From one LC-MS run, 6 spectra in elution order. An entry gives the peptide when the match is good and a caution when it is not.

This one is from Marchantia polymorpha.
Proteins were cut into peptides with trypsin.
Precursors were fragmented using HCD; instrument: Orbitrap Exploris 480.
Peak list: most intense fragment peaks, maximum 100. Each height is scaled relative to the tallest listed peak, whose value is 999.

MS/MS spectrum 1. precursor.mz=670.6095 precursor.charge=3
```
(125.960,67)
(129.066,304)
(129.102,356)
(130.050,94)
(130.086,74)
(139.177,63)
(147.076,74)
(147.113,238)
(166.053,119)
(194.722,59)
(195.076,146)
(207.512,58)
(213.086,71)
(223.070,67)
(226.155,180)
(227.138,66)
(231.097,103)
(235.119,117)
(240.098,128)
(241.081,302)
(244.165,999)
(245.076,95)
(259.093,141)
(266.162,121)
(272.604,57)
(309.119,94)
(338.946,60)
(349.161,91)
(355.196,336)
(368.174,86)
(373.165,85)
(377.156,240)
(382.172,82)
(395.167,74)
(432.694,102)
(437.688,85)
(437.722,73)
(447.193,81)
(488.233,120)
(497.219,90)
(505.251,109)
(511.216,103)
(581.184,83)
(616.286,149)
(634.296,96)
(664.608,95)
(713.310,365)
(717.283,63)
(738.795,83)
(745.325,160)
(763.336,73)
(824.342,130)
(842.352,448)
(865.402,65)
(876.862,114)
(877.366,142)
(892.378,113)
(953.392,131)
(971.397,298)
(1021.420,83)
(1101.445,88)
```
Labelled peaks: 147.11: y1, 244.17: y2, 488.23: y4, 713.31: y7, 842.35: y8, 971.40: y9, 876.86: y15++, 395.17: b3, 129.10: y1-H2O, 130.09: y1-NH3, 226.16: y2-H2O, 227.14: y2-NH3, 355.20: y3-H2O, 824.34: y8-H2O, 953.39: y9-H2O, 240.10: b2-H2O, 241.08: b2-NH3, 377.16: b3-H2O, 505.25: b4-H2O, 634.30: b5-H2O, 763.34: b6-H2O, 382.17: b6-H2O++, 892.38: b7-H2O, 1021.42: b8-H2O, 511.22: b8-H2O++, 664.61: parent-H2O+++, 129.07: int GA, 231.10: int EE-CO, 245.08: int DE, 259.09: int EE, 266.16: int HK, 877.37: y15++ isotope
Shortlist:
1. EQHKEEEEEEN(-17.03)GADEPK: 0.75

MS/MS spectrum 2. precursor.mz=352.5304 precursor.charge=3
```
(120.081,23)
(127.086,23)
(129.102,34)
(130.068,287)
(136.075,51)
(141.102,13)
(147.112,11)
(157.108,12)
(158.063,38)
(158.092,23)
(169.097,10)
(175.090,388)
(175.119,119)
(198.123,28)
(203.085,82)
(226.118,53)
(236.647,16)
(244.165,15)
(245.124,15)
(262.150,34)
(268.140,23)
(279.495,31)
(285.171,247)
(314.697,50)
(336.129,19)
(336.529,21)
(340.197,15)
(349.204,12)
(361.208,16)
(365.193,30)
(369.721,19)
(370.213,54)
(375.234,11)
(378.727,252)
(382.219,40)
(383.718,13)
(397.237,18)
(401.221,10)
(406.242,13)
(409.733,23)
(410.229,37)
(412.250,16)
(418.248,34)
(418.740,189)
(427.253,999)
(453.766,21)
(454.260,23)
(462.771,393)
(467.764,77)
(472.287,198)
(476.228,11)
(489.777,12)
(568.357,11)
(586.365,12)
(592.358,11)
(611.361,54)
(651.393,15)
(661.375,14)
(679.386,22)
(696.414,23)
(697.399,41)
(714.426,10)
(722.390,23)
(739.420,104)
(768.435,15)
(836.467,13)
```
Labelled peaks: 175.12: y1, 262.15: y2, 375.23: y3, 472.29: y4, 236.65: y4++, 314.70: y5++, 378.73: y6++, 427.25: y7++, 285.17: y7+++, 462.77: y8++, 203.09: b2, 157.11: y1-H2O, 158.09: y1-NH3, 245.12: y2-NH3, 611.36: y5-NH3, 739.42: y6-NH3, 369.72: y6-H2O++, 370.21: y6-NH3++, 836.47: y7-NH3, 418.25: y7-H2O++, 418.74: y7-NH3++, 453.77: y8-H2O++, 454.26: y8-NH3++, 175.09: a2, 141.10: int AP-CO, 169.10: int AP, 198.12: int PQ-CO, 226.12: int PQ, 382.22: int PQR, 592.36: int PQRPL, 679.39: int PQRPLS
Shortlist:
1. MAPQRPLSR: 0.99

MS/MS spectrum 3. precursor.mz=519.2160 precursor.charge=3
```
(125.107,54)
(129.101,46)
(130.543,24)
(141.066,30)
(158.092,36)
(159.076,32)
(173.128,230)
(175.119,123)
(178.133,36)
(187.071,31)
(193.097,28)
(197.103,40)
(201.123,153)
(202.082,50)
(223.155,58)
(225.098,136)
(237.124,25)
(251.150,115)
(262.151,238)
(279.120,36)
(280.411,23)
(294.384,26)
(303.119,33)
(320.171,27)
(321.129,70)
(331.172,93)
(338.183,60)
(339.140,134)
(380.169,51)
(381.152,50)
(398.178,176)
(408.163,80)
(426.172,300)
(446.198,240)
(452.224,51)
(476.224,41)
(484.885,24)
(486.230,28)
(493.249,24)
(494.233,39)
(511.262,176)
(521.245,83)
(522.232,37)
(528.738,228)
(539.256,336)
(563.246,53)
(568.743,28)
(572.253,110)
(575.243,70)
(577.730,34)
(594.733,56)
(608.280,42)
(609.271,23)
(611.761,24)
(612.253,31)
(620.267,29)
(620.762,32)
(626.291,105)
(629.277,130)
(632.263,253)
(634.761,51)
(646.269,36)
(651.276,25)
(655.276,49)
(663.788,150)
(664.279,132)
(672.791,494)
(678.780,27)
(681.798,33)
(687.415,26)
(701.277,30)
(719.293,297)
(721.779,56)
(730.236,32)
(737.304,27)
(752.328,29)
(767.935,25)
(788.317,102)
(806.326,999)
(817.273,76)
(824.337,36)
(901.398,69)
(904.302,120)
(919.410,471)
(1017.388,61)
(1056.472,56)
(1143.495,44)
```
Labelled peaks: 175.12: y1, 262.15: y2, 730.24: y6, 817.27: y7, 904.30: y8, 1017.39: y9, 577.73: y10++, 721.78: y13++, 201.12: b2, 539.26: b5, 158.09: y1-NH3, 331.17: y3-H3PO4, 446.20: y4-H3PO4, 575.24: y5-H3PO4, 632.26: y6-H3PO4, 719.29: y7-H3PO4, 806.33: y8-H3PO4, 919.41: y9-H3PO4, 1056.47: y10-H3PO4, 528.74: y10-H3PO4++, 1143.50: y11-H3PO4, 572.25: y11-H3PO4++, 629.28: y12-H3PO4++, 672.79: y13-H3PO4++, 521.25: b5-H2O, 522.23: b5-NH3, 173.13: a2, 511.26: a5, 159.08: int GE-CO, 187.07: int GE, 197.10: int SH-CO, 202.08: int SN, 223.16: int HL-CO, 225.10: int SH, 251.15: int HL, 320.17: int SHL-H2O, 321.13: int NSH-H2O, 338.18: int SHL, 339.14: int NSH, 426.17: int SNSH, 452.22: int NSHL
Shortlist:
1. LSNSHLSSGEDS(+79.97)SR: 0.95

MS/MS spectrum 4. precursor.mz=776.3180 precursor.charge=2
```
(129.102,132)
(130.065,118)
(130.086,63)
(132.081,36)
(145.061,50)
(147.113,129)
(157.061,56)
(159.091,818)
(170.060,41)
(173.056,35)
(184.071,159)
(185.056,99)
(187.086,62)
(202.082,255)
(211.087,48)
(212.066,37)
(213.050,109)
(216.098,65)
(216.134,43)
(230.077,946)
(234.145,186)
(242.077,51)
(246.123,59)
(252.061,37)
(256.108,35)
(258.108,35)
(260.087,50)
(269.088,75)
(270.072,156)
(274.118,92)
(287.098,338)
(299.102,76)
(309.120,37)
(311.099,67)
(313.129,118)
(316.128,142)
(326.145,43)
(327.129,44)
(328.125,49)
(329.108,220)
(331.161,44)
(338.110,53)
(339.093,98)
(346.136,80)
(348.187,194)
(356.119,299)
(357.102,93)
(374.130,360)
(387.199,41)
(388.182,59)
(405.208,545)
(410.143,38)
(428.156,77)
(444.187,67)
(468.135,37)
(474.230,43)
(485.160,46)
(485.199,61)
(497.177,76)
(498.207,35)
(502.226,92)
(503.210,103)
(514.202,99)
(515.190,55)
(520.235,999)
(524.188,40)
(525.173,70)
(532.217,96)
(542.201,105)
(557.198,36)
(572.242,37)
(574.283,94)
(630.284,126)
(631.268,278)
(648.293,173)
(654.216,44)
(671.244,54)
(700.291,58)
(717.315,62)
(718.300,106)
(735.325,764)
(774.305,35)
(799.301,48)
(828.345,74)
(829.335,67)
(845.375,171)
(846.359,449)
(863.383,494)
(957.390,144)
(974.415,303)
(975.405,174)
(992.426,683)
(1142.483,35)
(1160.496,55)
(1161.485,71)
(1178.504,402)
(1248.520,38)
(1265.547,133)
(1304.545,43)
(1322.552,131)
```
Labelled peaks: 147.11: y1, 234.15: y2, 348.19: y3, 405.21: y4, 520.24: y5, 648.29: y6, 735.33: y7, 863.38: y8, 992.43: y9, 1178.50: y10, 1265.55: y11, 1322.55: y12, 230.08: b2, 287.10: b3, 374.13: b4, 129.10: y1-H2O, 130.09: y1-NH3, 216.13: y2-H2O, 331.16: y3-NH3, 387.20: y4-H2O, 388.18: y4-NH3, 502.23: y5-H2O, 503.21: y5-NH3, 630.28: y6-H2O, 631.27: y6-NH3, 717.32: y7-H2O, 718.30: y7-NH3, 845.38: y8-H2O, 846.36: y8-NH3, 974.42: y9-H2O, 975.41: y9-NH3, 1160.50: y10-H2O, 1161.49: y10-NH3, 1248.52: y11-NH3, 1304.55: y12-H2O, 212.07: b2-H2O, 213.05: b2-NH3, 269.09: b3-H2O, 270.07: b3-NH3, 356.12: b4-H2O, 357.10: b4-NH3, 542.20: b5-H2O, 671.24: b6-H2O, 799.30: b7-H2O, 202.08: a2, 346.14: a4, 145.06: int GS, 173.06: int DG, 216.10: int QS, 242.08: int DGS-H2O, 246.12: int SW-CO, 256.11: int SW-H2O, 258.11: int EQ, 260.09: int DGS, 274.12: int SW, 316.13: int WE, 444.19: int WEQ, 159.09: imm(W)
Shortlist:
1. NDGSWEQSQN(+0.98)GNSK: 0.99

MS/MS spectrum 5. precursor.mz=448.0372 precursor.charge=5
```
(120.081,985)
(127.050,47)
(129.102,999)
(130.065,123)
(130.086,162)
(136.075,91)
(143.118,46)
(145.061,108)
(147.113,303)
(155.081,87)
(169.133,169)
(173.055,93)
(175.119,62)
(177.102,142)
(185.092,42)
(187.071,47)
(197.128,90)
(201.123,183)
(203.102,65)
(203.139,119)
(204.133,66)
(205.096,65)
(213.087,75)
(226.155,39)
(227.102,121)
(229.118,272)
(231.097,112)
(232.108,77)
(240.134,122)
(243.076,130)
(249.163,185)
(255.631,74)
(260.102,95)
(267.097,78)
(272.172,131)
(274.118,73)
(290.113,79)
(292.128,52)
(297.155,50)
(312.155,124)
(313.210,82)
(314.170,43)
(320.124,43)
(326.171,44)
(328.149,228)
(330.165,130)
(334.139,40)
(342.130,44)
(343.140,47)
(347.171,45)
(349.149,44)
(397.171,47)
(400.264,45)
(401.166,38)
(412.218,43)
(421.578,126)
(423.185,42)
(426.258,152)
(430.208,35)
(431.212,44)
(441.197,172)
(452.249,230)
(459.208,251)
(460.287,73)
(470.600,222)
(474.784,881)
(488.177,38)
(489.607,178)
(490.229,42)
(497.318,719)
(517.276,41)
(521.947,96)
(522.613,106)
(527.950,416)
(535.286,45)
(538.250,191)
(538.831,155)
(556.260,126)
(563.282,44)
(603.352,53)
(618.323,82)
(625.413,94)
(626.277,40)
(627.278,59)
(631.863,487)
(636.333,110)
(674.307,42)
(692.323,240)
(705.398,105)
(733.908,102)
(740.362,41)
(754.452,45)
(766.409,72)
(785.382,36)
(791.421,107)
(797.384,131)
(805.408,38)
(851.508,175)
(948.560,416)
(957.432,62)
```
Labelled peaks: 175.12: y1, 272.17: y2, 400.26: y3, 497.32: y4, 249.16: y4++, 625.41: y5, 313.21: y5++, 754.45: y6, 851.51: y7, 426.26: y7++, 948.56: y8, 474.78: y8++, 538.83: y9++, 603.35: y10++, 631.86: y11++, 421.58: y11+++, 705.40: y12++, 470.60: y12+++, 733.91: y13++, 489.61: y13+++, 791.42: y14++, 527.95: y14+++, 636.33: y17+++, 229.12: b2, 330.17: b3, 459.21: b4, 556.26: b5, 312.16: b3-H2O, 441.20: b4-H2O, 538.25: b5-H2O, 201.12: a2, 431.21: a4, 145.06: int N(+0.98)G-CO, 169.13: int PV-CO, 173.06: int N(+0.98)G, 177.10: int GF-CO, 187.07: int GE, 197.13: int PV, 203.10: int ET-CO, 205.10: int GF, 213.09: int ET-H2O, 226.16: int KP, 227.10: int EP, 231.10: int ET, 320.12: int N(+0.98)GF, 326.17: int EPV, 328.15: int TEP, 334.14: int FGE, 412.22: int GEKP, 452.25: int EKPP, 120.08: imm(F)
Shortlist:
1. VETEPVN(+0.98)GFGEKPPEKPKPR: 0.90

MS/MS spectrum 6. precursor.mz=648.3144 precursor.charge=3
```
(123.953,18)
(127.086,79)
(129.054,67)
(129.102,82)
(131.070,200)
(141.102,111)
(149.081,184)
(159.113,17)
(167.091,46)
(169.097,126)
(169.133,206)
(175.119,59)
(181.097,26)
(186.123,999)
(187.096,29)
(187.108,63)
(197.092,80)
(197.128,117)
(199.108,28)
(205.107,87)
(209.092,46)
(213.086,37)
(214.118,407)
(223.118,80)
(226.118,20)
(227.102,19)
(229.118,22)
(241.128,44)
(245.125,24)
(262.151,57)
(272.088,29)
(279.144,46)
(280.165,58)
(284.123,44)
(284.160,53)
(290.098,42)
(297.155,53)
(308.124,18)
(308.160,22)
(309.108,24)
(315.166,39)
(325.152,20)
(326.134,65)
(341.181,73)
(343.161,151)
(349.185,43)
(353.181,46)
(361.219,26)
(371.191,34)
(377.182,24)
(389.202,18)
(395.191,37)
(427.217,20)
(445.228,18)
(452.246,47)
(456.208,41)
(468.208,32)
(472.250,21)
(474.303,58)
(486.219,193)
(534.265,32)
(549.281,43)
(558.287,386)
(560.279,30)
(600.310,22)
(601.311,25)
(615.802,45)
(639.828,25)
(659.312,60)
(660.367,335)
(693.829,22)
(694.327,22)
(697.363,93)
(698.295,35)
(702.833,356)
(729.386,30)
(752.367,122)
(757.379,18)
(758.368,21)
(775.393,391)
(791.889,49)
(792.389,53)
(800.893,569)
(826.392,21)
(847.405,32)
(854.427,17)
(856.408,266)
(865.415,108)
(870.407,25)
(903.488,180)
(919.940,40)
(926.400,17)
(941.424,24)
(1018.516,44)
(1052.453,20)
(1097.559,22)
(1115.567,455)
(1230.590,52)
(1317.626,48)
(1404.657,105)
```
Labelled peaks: 175.12: y1, 262.15: y2, 361.22: y3, 474.30: y4, 660.37: y6, 775.39: y7, 903.49: y8, 452.25: y8++, 1018.52: y9, 1115.57: y10, 558.29: y10++, 1230.59: y11, 615.80: y11++, 1317.63: y12, 659.31: y12++, 1404.66: y13, 702.83: y13++, 752.37: y14++, 800.89: y15++, 534.27: y15+++, 865.42: y16++, 214.12: b2, 343.16: b3, 245.13: y2-NH3, 757.38: y7-H2O, 758.37: y7-NH3, 1097.56: y10-H2O, 549.28: y10-H2O++, 693.83: y13-H2O++, 791.89: y15-H2O++, 856.41: y16-H2O++, 197.09: b2-NH3, 325.15: b3-H2O, 326.13: b3-NH3, 186.12: a2, 315.17: a3, 159.11: int VS-CO, 169.10: int VS-H2O, 169.13: int PV-CO, 187.11: int VS, 197.13: int PV, 199.11: int EP-CO, 209.09: int EP-H2O, 213.09: int DP, 227.10: int EP, 229.12: int VE, 272.09: int SSD-H2O, 284.16: int PVS, 290.10: int SSD, 341.18: int PDK, 371.19: int PVSS, 456.21: int DPDK, 486.22: int PVSSD, 694.33: y13-H2O++ isotope, 792.39: y15-H2O++ isotope
Shortlist:
1. NVEPVSSDPDKN(+0.98)GELVSR: 0.99